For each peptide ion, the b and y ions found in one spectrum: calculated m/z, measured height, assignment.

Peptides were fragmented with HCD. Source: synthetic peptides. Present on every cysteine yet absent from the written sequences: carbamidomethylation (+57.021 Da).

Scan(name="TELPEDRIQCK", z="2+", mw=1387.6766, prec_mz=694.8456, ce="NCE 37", peaks=[
    (147.113,6,"y1"),
    (231.098,100,"b2"),
    (307.143,14,"y2"),
    (344.182,4,"b3"),
    (410.211,4,"y6^2"),
    (435.202,2,"y3"),
    (474.732,1,"y7^2"),
    (477.748,2,"b8^2"),
    (523.258,47,"y8^2"),
    (548.286,2,"y4"),
    (579.800,11,"y9^2"),
    (704.387,10,"y5"),
    (819.414,14,"y6"),
    (841.405,2,"b7"),
    (948.457,14,"y7"),
    (954.489,3,"b8"),
    (1045.510,96,"y8"),
    (1082.548,3,"b9"),
    (1158.594,14,"y9")
])

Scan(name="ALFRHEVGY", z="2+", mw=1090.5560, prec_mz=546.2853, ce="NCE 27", peaks=[
    (182.081,16,"y1"),
    (185.128,8,"b2"),
    (239.103,25,"y2"),
    (313.182,4,"b5^2"),
    (338.171,11,"y3"),
    (377.703,64,"b6^2"),
    (427.238,100,"b7^2"),
    (454.225,16,"y7^2"),
    (455.748,66,"b8^2"),
    (467.214,3,"y4"),
    (488.298,8,"b4"),
    (510.767,13,"y8^2"),
    (604.273,5,"y5"),
    (625.357,15,"b5"),
    (754.399,45,"b6"),
    (760.374,8,"y6"),
    (853.468,21,"b7"),
    (907.442,35,"y7"),
    (910.489,11,"b8")
])

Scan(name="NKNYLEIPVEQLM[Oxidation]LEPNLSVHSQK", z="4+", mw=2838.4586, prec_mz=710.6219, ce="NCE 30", peaks=[
    (147.113,9,"y1"),
    (362.203,13,"y3"),
    (438.235,10,"b7^2"),
    (486.761,15,"b8^2"),
    (499.262,21,"y4"),
    (505.275,70,"y9^2"),
    (520.251,7,"b4"),
    (536.295,9,"b9^2"),
    (569.796,4,"y10^2"),
    (590.301,5,"y15^3"),
    (598.331,16,"y5"),
    (626.338,11,"y11^2"),
    (633.336,19,"b5"),
    (655.675,14,"y17^3"),
    (664.846,9,"b11^2"),
    (685.363,32,"y6"),
    (699.856,24,"y12^2"),
    (721.388,7,"b12^2"),
    (756.398,17,"y13^2"),
    (762.378,23,"b6"),
    (798.447,13,"y7"),
    (820.427,10,"y14^2"),
    (828.433,6,"y21^3"),
    (875.462,44,"b7"),
    (884.949,14,"y15^2"),
    (912.490,9,"y8"),
    (934.483,6,"y16^2"),
    (983.009,24,"y17^2"),
    (1009.543,100,"y9"),
    (1071.583,7,"b9"),
    (1138.585,17,"y10"),
    (1200.626,6,"b10"),
    (1251.669,12,"y11"),
    (1398.705,4,"y12")
])

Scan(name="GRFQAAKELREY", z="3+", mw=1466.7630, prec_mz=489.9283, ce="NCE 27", peaks=[
    (182.081,1,"y1"),
    (214.130,1,"b2"),
    (245.132,1,"b4^2"),
    (280.651,1,"b5^2"),
    (316.169,1,"b6^2"),
    (355.179,1,"y5^2"),
    (361.198,1,"b3"),
    (419.227,3,"y6^2"),
    (444.738,3,"b8^2"),
    (454.745,1,"y7^2"),
    (467.225,1,"y3"),
    (489.257,2,"b4"),
    (490.264,100,"y8^2"),
    (501.280,1,"b9^2"),
    (560.294,4,"b5"),
    (579.331,1,"b10^2"),
    (580.309,4,"y4"),
    (627.828,1,"y10^2"),
    (631.331,9,"b6"),
    (643.852,1,"b11^2"),
    (709.352,10,"y5"),
    (759.426,1,"b7"),
    (837.446,5,"y6"),
    (908.484,1,"y7"),
    (979.521,1,"y8")
])

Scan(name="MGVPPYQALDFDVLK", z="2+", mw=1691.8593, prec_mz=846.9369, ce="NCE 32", peaks=[
    (147.113,7,"y1"),
    (189.069,7,"b2"),
    (260.197,7,"y2"),
    (288.138,4,"b3"),
    (359.265,4,"y3"),
    (385.190,1,"b4"),
    (474.292,1,"y4"),
    (606.319,1,"y10^2"),
    (621.361,5,"y5"),
    (645.307,1,"b6"),
    (654.845,7,"y11^2"),
    (703.372,100,"y12^2"),
    (736.388,2,"y6"),
    (773.365,1,"b7"),
    (844.402,1,"b8"),
    (849.472,2,"y7"),
    (920.509,5,"y8"),
    (1211.631,3,"y10"),
    (1308.683,8,"y11"),
    (1405.736,9,"y12")
])

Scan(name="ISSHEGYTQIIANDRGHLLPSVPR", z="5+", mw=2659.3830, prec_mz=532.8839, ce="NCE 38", peaks=[
    (175.119,8,"y1"),
    (186.124,1,"y3^2"),
    (201.123,6,"b2"),
    (272.172,15,"y2"),
    (278.166,28,"y5^2"),
    (334.708,1,"y6^2"),
    (371.240,5,"y3"),
    (458.272,27,"y4"),
    (502.228,3,"b9^2"),
    (554.257,5,"b5"),
    (555.325,100,"y5"),
    (566.341,5,"y10^2"),
    (611.278,4,"b6"),
    (623.854,2,"y11^2"),
    (627.306,2,"b17^3"),
    (668.409,7,"y6"),
    (680.876,5,"y12^2"),
    (716.394,25,"y13^2"),
    (772.936,23,"y14^2"),
    (774.342,4,"b7"),
    (781.493,2,"y7"),
    (829.478,5,"y15^2"),
    (871.926,1,"b16^2"),
    (893.508,1,"y16^2"),
    (940.456,2,"b17^2"),
    (975.573,1,"y9"),
    (1003.448,5,"b9"),
    (1116.532,2,"b10")
])